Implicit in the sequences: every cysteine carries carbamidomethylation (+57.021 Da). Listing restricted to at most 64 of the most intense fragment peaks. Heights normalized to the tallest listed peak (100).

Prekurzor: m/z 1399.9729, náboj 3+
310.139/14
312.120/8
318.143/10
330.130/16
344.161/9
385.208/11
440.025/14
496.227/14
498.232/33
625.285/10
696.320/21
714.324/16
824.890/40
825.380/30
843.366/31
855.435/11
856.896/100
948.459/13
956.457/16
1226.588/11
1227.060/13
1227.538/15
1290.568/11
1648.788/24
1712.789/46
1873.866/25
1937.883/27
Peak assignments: y4 496.23 | y11 1290.57 | y15 1712.79 | y15(2+) 856.90 | y17 1937.88 | y22(2+) 1227.06 | b4 385.21 | b7 714.32 | b8 843.37 | b9 956.46 | y9-NH3(2+) 498.23 | y15-CH4SO 1648.79 | y15-CH4SO(2+) 824.89 | b6-H2O 625.29 | b7-H2O 696.32 | internal PPD 310.14 | internal EEA-H2O 312.12 | internal GPY 318.14 | internal EEA 330.13
Best match: EAALEEAELESLDPM[Oxidation]TPGPYTPQPPDLYDTNTSLSM[Oxidation]SR (uncertain, 60%)
Measured neutral mass: 4196.897 Da

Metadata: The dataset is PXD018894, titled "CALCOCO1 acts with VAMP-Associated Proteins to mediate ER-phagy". Biological source: Homo sapiens. Sample conditions: strain: Flp-In T-REx HEK293; material: cell lysate; genotype: stable expression of EGFP-CALCOCO1; treatment: bait: EGFP-CALCOCO1; extract: GFP immunoprecipitate. The sample was digested using trypsin. Run on Q Exactive, fragmented with HCD.